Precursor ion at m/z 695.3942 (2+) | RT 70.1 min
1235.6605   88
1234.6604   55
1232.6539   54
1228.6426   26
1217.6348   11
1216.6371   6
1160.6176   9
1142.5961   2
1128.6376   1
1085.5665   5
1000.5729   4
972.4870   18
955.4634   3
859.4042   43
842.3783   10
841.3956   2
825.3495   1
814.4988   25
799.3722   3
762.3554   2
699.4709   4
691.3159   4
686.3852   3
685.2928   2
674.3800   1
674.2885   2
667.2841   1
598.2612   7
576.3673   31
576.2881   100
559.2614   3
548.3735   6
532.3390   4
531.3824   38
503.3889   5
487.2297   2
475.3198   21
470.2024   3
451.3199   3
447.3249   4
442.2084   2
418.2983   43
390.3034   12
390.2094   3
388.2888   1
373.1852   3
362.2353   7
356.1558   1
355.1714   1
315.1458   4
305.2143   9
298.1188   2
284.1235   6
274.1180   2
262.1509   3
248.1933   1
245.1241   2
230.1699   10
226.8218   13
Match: [TMTpro]-LIPADWQSR (0.99)
Mods: a TMTpro tag on the N-terminus
Explained intensity: 49%
Cleavages seen: 7 of 8
Order taken from the database: S8-R9
Peaks accounted for: {"245.1241": "y2-NH3", "262.1509": "y2", "284.1235": "int PAD", "305.2143": "cleaved tag", "315.1458": "int WQ", "373.1852": "y3-NH3", "390.2094": "y3", "390.3034": "a1", "418.2983": "b1", "470.2024": "int PADW", "503.3889": "a2", "531.3824": "b2", "559.2614": "y4-NH3", "576.2881": "y4", "598.2612": "int PADWQ", "674.2885": "y5-NH3", "685.2928": "int PADWQS", "686.3852": "parent-H2O++", "691.3159": "y5", "699.4709": "b4", "762.3554": "y6", "814.4988": "b5", "841.3956": "y7-H2O", "842.3783": "y7-NH3", "859.4042": "y7", "955.4634": "y8-NH3", "972.4870": "y8", "1000.5729": "b6", "1128.6376": "b7"}

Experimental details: Proteolysis was carried out with trypsin. Source instrument: Orbitrap Fusion Lumos.